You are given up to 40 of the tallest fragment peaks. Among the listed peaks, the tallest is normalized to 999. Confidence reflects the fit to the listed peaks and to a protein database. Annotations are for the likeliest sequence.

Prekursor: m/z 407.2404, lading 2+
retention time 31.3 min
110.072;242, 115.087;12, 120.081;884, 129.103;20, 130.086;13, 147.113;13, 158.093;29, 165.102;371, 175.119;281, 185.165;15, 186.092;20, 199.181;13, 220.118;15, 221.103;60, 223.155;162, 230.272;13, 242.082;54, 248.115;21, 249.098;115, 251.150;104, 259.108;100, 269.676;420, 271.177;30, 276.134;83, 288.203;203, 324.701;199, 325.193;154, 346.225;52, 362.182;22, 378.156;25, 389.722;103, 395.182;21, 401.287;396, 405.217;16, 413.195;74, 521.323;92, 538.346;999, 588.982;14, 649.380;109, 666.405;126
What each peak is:
- 175.12: y1 +R
- 288.20: y2 +L
- 401.29: y3 +L
- 538.35: y4 +H
- 269.68: y4^2
- 666.41: y5 +Q
- 276.13: b2 +FQ
- 413.20: b3 +H
- 158.09: y1-17
- 271.18: y2-17
- 521.32: y4-17
- 649.38: y5-17
- 325.19: y5-17^2
- 259.11: b2-17
- 395.18: b3-18
- 223.16: int HL-28
- 251.15: int HL
- 110.07: immonium H
- 120.08: immonium F
Best hit: FQHLLR
Conf.: favoured
Other contenders: FQHILR (outside chance)
Measured neutral mass: 812.466 Da

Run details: The sample was obtained from Homo sapiens. Peptides were generated by digestion with trypsin. Fragmentation was carried out by HCD.